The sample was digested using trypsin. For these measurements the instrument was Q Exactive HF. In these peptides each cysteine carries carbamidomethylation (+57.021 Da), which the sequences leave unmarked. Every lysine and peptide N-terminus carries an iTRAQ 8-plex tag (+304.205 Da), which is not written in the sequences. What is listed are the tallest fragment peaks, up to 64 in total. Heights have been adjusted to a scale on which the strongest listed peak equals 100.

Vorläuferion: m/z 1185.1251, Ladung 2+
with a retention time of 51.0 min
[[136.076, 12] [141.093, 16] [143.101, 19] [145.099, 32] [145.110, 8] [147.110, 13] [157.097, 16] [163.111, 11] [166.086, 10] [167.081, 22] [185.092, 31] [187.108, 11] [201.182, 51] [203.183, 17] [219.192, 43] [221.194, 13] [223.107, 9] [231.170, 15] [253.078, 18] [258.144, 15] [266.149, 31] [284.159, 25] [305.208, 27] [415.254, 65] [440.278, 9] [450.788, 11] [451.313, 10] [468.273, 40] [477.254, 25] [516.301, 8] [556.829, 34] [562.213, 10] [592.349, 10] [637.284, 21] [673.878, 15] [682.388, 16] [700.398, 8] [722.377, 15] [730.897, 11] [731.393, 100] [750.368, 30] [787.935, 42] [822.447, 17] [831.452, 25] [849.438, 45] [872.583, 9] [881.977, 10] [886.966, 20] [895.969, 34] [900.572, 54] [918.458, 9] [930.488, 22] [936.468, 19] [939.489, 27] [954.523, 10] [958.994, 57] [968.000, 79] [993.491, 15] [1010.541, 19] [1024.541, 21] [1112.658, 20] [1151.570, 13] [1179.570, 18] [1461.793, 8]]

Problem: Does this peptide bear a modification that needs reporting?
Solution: No, none to report.

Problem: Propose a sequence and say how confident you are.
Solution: YKPDAYDLSESGLVGF 99%

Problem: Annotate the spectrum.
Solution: 166.09: y1; 223.11: y2; 468.27: b1; 900.57: b2; 1112.66: b4; 1461.79: b7; 787.94: b8 2+; 831.45: b9 2+; 895.97: b10 2+; 939.49: b11 2+; 968.00: b12 2+; 1024.54: b13 2+; 822.45: b9-H2O 2+; 886.97: b10-H2O 2+; 930.49: b11-H2O 2+; 958.99: b12-H2O 2+; 440.28: a1; 872.58: a2; 258.14: internal SGL; 562.21: internal PDAYD; 136.08: imm(Y)

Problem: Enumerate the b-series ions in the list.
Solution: b1, b2, b4, b7, b8, b9, b10, b11, b12 and b13.

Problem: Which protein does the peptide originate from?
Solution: Protein disulfide-isomerase (C7M84_022855, A0A423U5I3), residues 358 to 373 (shared; other genes: 1).